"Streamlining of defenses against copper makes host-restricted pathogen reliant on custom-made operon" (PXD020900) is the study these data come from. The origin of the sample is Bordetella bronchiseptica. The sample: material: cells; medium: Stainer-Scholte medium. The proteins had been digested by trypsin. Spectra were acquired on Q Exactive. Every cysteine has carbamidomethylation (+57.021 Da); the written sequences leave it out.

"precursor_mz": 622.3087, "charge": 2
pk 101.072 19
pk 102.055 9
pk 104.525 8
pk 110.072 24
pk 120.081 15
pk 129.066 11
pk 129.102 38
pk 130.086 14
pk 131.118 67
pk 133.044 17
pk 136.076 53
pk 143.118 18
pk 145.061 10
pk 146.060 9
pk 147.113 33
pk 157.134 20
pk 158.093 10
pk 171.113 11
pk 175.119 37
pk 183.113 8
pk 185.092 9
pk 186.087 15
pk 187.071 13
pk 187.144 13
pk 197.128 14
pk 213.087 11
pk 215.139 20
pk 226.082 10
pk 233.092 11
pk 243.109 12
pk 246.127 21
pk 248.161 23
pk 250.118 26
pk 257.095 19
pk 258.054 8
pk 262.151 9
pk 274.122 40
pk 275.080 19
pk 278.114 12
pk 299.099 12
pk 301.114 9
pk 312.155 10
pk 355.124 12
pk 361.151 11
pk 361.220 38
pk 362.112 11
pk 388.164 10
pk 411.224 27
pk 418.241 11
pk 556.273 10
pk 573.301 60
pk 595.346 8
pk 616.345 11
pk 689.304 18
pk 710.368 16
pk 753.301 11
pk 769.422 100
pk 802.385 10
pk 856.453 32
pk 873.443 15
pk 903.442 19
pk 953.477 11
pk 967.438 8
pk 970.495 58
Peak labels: 175.119 y1, 262.151 y2, 361.220 y3, 573.301 y5, 769.422 y7, 856.453 y8, 970.495 y9, 274.122 b2, 388.164 b3, 158.093 y1-NH3, 556.273 y5-NH3, 953.477 y9-NH3, 246.127 a2, 312.155 int. VPD, 362.112 int. CNS, 411.224 int. VPDV, 133.044 Imm-C(cam)
ID: LCNSPVPDVSR - very high, 99%
Calculated monoisotopic mass: 1242.6027 Da
Mass error: +0.1 ppm
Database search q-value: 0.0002
Source protein: Type I secretion outer membrane protein, TolC family (L490_0946, A0ABR4RHT0)
Taxon: Bordetella bronchiseptica